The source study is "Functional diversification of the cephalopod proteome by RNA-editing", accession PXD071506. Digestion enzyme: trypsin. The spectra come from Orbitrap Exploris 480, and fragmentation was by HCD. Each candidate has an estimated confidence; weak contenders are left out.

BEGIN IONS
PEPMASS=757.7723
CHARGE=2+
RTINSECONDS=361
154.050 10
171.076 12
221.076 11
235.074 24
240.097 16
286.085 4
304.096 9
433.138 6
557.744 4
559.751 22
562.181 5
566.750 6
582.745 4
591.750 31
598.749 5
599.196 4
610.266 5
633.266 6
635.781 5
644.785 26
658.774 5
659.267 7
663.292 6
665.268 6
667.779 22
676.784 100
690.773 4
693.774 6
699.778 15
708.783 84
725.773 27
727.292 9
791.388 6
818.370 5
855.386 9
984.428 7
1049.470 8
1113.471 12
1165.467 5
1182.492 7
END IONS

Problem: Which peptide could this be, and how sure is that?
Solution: SM(ox)S(ph)EEKKSM(ox)GSSD
Posterior probability: 99%
Alternative assignments: n/a

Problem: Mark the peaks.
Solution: 221.076 y2+ +SD; 599.196 y6+; 727.292 y7+ +K; 855.386 y8+ +K; 984.428 y9+ +E; 1113.471 y10+ +E; 235.074 b2+ +SM(ox); 663.292 y7-CH4SO+; 791.388 y8-CH4SO+; 1049.470 y10-CH4SO+; 1182.492 y11-H3PO4+; 591.750 y11-H3PO4++; 665.268 y12-H3PO4++; 171.076 b2-CH4SO+; 304.096 b3-H3PO4+; 433.138 b4-H3PO4+; 562.181 b5-H3PO4+; 818.370 b7-H3PO4+; 598.749 b11-H3PO4++; 708.783 precursor-H3PO4++; 725.773 precursor-CH4SO++

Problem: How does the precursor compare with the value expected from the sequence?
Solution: The computed m/z is 757.7730; the error is therefore -0.9 ppm.

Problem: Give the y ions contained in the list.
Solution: y2, y6, y7, y8, y9 and y10.

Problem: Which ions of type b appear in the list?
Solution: b2.

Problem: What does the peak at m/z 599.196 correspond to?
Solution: m/z 599.196 is due to y6+, that is, the last 6 residues (SMGSSD), charge 1+.